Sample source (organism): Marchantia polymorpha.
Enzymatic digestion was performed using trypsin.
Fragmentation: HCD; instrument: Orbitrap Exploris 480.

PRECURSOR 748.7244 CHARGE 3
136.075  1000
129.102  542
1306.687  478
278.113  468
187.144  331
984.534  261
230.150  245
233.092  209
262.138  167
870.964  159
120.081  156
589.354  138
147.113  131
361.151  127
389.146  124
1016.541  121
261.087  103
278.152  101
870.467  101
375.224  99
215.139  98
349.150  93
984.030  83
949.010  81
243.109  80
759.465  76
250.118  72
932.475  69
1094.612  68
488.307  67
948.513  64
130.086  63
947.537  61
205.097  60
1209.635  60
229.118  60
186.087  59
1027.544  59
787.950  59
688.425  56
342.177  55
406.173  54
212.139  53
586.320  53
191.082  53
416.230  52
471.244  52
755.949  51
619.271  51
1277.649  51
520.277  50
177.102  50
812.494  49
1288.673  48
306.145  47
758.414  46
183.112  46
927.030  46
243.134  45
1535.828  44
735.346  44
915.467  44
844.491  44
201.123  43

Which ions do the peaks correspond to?
- 147.113: y1 +K
- 262.138: y2 +D
- 375.224: y3 +I
- 488.307: y4 +L
- 589.354: y5 +T
- 688.425: y6 +V
- 759.465: y7 +A
- 947.537: y9 +ST
- 1094.612: y10 +F
- 1209.635: y11 +D
- 1306.687: y12 +P
- 1535.828: y14 +TK
- 870.467: y16^2+ +GF
- 948.513: y18^2+ +GV
- 984.030: y19^2+ +A
- 278.113: b2 +YN
- 349.150: b3 +A
- 406.173: b4 +G
- 129.102: y1-H2O
- 130.086: y1-NH3
- 1288.673: y12-H2O
- 261.087: b2-NH3
- 389.146: b4-NH3
- 250.118: a2
- 177.102: internal-GF-CO
- 183.112: internal-VT-H2O
- 186.087: internal-NA
- 187.144: internal-TL-CO
- 201.123: internal-VT
- 205.097: internal-GF
- 212.139: internal-TK-H2O
- 215.139: internal-TL
- 229.118: internal-ID
- 230.150: internal-TK
- 243.109: internal-NAG
- 306.145: internal-GFT
- 342.177: internal-NAGV
- 619.271: internal-PDFSTA
- 120.081: F immonium
- 136.075: Y immonium
- 870.964: y16^2+ isotope
- 949.010: y18^2+ isotope

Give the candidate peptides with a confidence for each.
#1 YNAGVGFTKPDFSTAVTLIDK (confidence 0.99)

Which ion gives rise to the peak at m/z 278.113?
m/z 278.113 is assigned as b2, that is, the first 2 residues (YN), charge 1+.

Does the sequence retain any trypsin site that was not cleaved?
No missed cleavages.

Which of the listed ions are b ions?
b2, b3 and b4.

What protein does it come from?
Uncharacterized protein (AXG93_461s1220, A0A176VF96), residues 168 to 188 (shared; other genes: 1).